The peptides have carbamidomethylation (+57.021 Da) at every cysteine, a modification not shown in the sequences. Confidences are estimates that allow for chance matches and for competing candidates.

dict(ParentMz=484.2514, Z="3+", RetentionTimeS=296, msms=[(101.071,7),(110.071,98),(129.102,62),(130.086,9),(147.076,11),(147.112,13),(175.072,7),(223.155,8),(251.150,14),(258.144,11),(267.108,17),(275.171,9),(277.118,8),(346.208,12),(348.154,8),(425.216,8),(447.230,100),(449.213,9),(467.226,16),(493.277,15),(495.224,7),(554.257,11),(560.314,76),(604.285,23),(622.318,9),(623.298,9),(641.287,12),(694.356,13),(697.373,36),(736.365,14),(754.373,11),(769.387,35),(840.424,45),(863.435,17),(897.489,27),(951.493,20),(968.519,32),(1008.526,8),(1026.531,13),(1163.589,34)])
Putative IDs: {"SSLHESLHIGQSR": "99%"}
Modified residues: none | Monoisotopic mass: 1449.7324 Da | Precursor mass error: -0.0 ppm | Share of listed intensity explained: 59% | Bonds covered: 8 of 12 | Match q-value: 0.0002 | Precursor neutral mass: 1449.732 Da
Assigned peaks: {"y4": 447.230, "y5 +I": 560.314, "y6 +H": 697.373, "y8 +SL": 897.489, "y9 +E": 1026.531, "y10 +H": 1163.589, "b2 +SS": 175.072, "b4 +LH": 425.216, "b5 +E": 554.257, "b6 +S": 641.287, "b7 +L": 754.373, "y9-H2O": 1008.526, "b7-H2O": 736.365, "a2": 147.076, "int LH-CO": 223.155, "int LH": 251.150, "int HE": 267.108, "int SLHE": 467.226, "imm(Q)": 101.071, "imm(H)": 110.071}

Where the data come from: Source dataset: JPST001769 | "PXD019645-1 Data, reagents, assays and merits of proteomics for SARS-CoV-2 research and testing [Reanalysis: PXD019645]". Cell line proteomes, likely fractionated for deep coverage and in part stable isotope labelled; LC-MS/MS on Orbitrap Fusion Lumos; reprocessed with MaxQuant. Peptides were generated by digestion with trypsin. The data come from Orbitrap Fusion Lumos.